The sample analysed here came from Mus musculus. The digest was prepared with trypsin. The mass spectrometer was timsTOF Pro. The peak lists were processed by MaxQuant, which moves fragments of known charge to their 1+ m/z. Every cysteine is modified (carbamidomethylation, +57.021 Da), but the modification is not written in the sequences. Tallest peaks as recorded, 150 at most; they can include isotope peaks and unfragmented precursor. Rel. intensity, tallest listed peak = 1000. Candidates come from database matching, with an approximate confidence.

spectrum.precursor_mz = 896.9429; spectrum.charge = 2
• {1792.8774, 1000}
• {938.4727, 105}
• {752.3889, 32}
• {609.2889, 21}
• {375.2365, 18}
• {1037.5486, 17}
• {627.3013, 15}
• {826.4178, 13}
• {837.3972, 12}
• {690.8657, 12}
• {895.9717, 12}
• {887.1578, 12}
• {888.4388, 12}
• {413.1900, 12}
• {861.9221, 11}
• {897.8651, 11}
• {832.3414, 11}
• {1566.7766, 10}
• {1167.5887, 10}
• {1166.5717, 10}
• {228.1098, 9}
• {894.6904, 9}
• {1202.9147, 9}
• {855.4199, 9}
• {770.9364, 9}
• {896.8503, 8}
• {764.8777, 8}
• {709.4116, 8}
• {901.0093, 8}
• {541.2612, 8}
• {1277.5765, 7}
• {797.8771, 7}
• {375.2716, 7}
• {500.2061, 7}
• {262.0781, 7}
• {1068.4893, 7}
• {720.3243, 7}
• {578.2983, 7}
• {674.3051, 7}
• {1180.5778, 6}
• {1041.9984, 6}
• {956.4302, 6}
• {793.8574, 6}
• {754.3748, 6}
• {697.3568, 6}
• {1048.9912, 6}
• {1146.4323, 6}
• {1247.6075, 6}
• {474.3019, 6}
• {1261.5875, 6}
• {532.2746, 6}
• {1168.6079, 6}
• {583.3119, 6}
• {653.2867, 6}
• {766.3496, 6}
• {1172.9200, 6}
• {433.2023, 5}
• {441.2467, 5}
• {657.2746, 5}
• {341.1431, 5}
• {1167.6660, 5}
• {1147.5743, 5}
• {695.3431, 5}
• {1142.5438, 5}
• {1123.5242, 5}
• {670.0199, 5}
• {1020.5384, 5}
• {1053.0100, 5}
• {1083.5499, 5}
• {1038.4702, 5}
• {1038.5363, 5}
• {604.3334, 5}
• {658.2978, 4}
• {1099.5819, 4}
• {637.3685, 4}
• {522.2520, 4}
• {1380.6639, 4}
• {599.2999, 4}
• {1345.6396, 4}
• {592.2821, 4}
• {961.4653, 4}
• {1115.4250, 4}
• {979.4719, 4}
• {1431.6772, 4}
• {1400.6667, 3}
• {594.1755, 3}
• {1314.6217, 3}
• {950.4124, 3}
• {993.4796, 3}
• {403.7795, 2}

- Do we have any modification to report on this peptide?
  Yep: hydroxyisobutyrylation on K5.

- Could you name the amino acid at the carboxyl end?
  Residue: arginine (R).

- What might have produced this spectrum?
  EPEGK(+86.04)EVWDYVTVR
Conf.: 90%

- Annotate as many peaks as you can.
  * 375.2365 = y3
* 474.3019 = y4
* 637.3685 = y5
* 752.3889 = y6
* 938.4727 = y7
* 1037.5486 = y8
* 1166.5717 = y9
* 690.8657 = y10++
* 1566.7766 = y12
* 627.3013 = b5
* 855.4199 = b7
* 609.2889 = b5-H2O
* 837.3972 = b7-H2O
* 1400.6667 = b11-H2O
* 888.4388 = p-NH3++
* 1792.8774 = p